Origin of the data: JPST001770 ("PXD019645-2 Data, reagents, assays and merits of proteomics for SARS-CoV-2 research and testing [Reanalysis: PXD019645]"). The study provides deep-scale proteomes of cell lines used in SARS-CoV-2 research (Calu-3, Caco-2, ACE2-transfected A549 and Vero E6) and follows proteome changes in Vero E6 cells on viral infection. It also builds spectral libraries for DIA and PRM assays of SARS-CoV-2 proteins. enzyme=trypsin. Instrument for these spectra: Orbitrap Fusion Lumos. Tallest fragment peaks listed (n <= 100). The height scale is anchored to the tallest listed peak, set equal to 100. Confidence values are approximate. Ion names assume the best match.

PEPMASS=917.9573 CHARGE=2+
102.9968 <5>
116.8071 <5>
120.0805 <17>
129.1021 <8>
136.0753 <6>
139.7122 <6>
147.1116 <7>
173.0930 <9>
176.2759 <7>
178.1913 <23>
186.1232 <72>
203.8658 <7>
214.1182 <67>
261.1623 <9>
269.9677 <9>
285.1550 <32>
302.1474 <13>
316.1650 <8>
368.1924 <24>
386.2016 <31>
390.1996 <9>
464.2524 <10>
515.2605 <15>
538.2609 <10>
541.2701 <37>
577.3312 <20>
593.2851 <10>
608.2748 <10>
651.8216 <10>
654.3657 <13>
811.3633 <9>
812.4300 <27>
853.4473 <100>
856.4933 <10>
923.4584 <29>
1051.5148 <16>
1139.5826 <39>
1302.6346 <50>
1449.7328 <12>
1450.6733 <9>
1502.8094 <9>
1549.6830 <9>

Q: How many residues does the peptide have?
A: The peptide has 16 residues.

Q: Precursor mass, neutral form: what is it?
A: Mass (neutral) 1833.900 Da, computed as (m/z − 1.00728) × 2.

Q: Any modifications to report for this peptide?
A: None.

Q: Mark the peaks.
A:
147.1116 → y1 +K
541.2701 → y4 +HEQ
654.3657 → y5 +L
812.4300 → y7 +GT
1139.5826 → y10 +AQQ
1302.6346 → y11 +Y
651.8216 → y11++
1449.7328 → y12 +F
214.1182 → b2 +NV
285.1550 → b3 +A
386.2016 → b4 +T
129.1021 → y1-H2O
923.4584 → y8-NH3
1051.5148 → y9-NH3
368.1924 → b4-H2O
515.2605 → b5-H2O
186.1232 → a2
173.0930 → internal-AT
120.0805 → immonium F
136.0753 → immonium Y

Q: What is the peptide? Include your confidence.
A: {"NVATFYAQQGTLHEQK": 0.99}

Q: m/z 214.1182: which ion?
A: Assignment for m/z 214.1182: b2, i.e. the first 2 residues (NV), charge 1+.

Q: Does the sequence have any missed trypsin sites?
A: Zero missed sites.